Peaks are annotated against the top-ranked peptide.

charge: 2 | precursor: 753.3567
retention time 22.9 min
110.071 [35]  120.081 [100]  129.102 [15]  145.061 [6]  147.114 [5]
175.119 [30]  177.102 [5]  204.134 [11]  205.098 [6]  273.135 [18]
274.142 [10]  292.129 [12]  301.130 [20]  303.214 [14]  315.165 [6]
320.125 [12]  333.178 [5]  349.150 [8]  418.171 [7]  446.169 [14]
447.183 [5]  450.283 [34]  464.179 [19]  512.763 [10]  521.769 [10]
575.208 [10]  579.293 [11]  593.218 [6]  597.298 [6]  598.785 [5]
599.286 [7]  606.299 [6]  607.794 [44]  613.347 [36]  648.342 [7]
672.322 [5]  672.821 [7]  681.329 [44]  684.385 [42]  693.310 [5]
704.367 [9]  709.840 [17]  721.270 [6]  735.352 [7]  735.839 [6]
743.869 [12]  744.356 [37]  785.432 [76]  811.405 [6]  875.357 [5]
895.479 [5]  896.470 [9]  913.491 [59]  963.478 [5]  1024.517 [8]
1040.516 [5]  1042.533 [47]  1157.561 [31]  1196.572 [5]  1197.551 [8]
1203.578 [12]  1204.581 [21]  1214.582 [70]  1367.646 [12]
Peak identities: 175.119 [y1 +R], 303.214 [y2 +K], 450.283 [y3 +F], 613.347 [y4 +Y], 684.385 [y5 +A], 785.432 [y6 +T], 913.491 [y7 +Q], 1042.533 [y8 +E], 521.769 [y8++], 1157.561 [y9 +D], 1214.582 [y10 +G], 607.794 [y10++], 681.329 [y11++ +F], 709.840 [y12++ +G], 145.061 [b2 +SG], 292.129 [b3 +F], 349.150 [b4 +G], 464.179 [b5 +D], 593.218 [b6 +E], 895.479 [y7-H2O], 896.470 [y7-NH3], 1024.517 [y8-H2O], 512.763 [y8-H2O++], 1196.572 [y10-H2O], 1197.551 [y10-NH3], 598.785 [y10-H2O++], 599.286 [y10-NH3++], 672.322 [y11-H2O++], 672.821 [y11-NH3++], 446.169 [b5-H2O], 575.208 [b6-H2O], 875.357 [b9-H2O], 744.356 [precursor-H2O++], 177.102 [GF-CO internal], 205.098 [GF internal], 320.125 [FGD internal], 120.081 [imm. F]
Possible peptides:
- SGFGDEQTAYFKR | very strong, 99%
Formula: C67H96N18O22; Calculated mass: 1504.6947 Da; Precursor error: +2.8 ppm; Intensity explained: 76%; Measured neutral mass: 1504.699 Da; Residues the ladder does not order: none

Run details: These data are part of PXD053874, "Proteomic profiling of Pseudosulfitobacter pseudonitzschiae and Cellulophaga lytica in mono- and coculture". Organisms in this study: Cellulophaga lytica and Pseudosulfitobacter pseudonitzschiae. Recorded for this sample: material: cells from agar colonies; medium: RMAR agar (1.2% agar). Digestion of the proteins employed trypsin. Instrument: Orbitrap Exploris 480; fragmentation: HCD.